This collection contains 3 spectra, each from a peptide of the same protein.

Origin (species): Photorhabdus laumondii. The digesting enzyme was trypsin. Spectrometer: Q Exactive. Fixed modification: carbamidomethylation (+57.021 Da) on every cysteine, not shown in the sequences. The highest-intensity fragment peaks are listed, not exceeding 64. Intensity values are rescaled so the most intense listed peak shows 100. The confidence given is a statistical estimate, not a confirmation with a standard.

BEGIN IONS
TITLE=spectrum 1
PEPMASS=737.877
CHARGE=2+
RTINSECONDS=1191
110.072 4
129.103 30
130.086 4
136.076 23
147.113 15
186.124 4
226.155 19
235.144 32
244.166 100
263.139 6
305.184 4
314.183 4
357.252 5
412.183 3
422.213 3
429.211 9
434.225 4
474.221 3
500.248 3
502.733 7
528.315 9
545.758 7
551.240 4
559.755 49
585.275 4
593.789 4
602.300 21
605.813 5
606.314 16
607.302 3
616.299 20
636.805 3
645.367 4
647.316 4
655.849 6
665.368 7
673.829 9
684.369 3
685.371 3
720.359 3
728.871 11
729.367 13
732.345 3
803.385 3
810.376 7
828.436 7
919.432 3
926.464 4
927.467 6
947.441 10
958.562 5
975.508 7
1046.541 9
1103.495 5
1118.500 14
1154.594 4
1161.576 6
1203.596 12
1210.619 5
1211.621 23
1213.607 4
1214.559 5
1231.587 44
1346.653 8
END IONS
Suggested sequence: KGQDAFYHGNIPK
Estimated probability: 99%
Fragment annotation: 110.072 -> Imm-H | 129.103 -> y1-18 | 130.086 -> y1-17 | 136.076 -> Imm-Y | 147.113 -> y1 | 186.124 -> b2 | 226.155 -> y2-18 | 244.166 -> y2 | 314.183 -> b3 | 357.252 -> y3 | 412.183 -> b4-17 | 422.213 -> internal HGNI | 429.211 -> b4 | 474.221 -> b8^2 | 500.248 -> b5 | 502.733 -> b9^2 | 528.315 -> y5 | 551.240 -> b10-17^2 | 559.755 -> b10^2 | 616.299 -> b11^2 | 636.805 -> y11-17^2 | 647.316 -> b6 | 665.368 -> y6 | 673.829 -> y12^2 | 728.871 -> prec-18^2 | 729.367 -> prec-17^2 | 810.376 -> b7 | 828.436 -> y7 | 919.432 -> a8 | 947.441 -> b8 | 975.508 -> y8 | 1046.541 -> y9 | 1118.500 -> b10 | 1161.576 -> y10 | 1203.596 -> a11 | 1214.559 -> b11-17 | 1231.587 -> b11 | 1346.653 -> y12

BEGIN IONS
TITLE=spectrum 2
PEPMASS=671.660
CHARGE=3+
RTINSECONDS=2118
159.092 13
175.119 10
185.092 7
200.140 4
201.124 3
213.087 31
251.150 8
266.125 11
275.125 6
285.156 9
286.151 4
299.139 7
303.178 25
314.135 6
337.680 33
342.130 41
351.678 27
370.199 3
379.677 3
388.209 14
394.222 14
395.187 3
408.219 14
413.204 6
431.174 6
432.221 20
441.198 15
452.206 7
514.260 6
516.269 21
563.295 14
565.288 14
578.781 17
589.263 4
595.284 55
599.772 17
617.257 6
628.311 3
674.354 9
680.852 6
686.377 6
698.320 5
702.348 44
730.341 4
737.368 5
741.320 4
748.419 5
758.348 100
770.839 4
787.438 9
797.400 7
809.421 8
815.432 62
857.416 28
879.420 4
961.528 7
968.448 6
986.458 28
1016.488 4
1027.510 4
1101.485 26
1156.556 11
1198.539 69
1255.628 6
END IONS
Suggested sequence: IHHQWLPDEVYYEQR
Estimated probability: 99%
Fragment annotation: 159.092 -> Imm-W | 175.119 -> y1 | 185.092 -> internal PD-28 | 213.087 -> internal PD | 251.150 -> b2 | 266.125 -> internal HQ | 275.125 -> internal HH | 286.151 -> y2-17 | 303.178 -> y2 | 342.130 -> internal PDE | 351.678 -> b5^2 | 370.199 -> b3-18 | 379.677 -> y5^2 | 388.209 -> b3 | 408.219 -> b6^2 | 432.221 -> y3 | 441.198 -> internal PDEV | 452.206 -> internal HQW | 514.260 -> b8^2 | 516.269 -> b4 | 565.288 -> internal HQWL | 578.781 -> b9^2 | 589.263 -> internal HHQW | 595.284 -> y4 | 599.772 -> y9^2 | 628.311 -> b10^2 | 674.354 -> a5 | 702.348 -> b5 | 741.320 -> y5-17 | 758.348 -> y5 | 787.438 -> a6 | 815.432 -> b6 | 857.416 -> y6 | 968.448 -> y7-18 | 986.458 -> y7 | 1027.510 -> b8 | 1101.485 -> y8 | 1156.556 -> b9 | 1198.539 -> y9 | 1255.628 -> b10

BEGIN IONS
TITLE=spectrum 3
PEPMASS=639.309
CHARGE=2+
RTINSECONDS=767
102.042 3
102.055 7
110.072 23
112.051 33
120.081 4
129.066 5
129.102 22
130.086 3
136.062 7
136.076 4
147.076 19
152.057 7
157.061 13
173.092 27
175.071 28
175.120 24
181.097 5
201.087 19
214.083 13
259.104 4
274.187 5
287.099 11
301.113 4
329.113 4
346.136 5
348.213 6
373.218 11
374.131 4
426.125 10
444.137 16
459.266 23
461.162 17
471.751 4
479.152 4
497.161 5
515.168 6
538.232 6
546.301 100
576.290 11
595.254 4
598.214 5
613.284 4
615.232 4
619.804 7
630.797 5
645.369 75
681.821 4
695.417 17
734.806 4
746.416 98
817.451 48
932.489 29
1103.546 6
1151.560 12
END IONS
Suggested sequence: SSGNDATVSGQVR
Estimated probability: 99%
Fragment annotation: 147.076 -> a2 | 157.061 -> b2-18 | 173.092 -> internal AT | 175.071 -> b2 | 175.120 -> y1 | 214.083 -> b3-18 | 259.104 -> internal SGN | 274.187 -> y2 | 287.099 -> internal GND | 301.113 -> internal NDA | 329.113 -> b4-17 | 346.136 -> b4 | 374.131 -> internal SGND | 444.137 -> b5-17 | 459.266 -> y4 | 461.162 -> b5 | 515.168 -> b6-17 | 546.301 -> y5 | 615.232 -> b7-18 | 630.797 -> prec-17^2 | 645.369 -> y6 | 746.416 -> y7 | 817.451 -> y8 | 932.489 -> y9 | 1103.546 -> y11

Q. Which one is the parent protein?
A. Glutathione hydrolase proenzyme (ggt, A0A6L9JMZ4).

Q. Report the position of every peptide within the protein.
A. KGQDAFYHGNIPK (221-233), IHHQWLPDEVYYEQR (497-511), SSGNDATVSGQVR (554-566).

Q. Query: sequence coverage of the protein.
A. The covered part amounts to 41 of 586 residues (7%).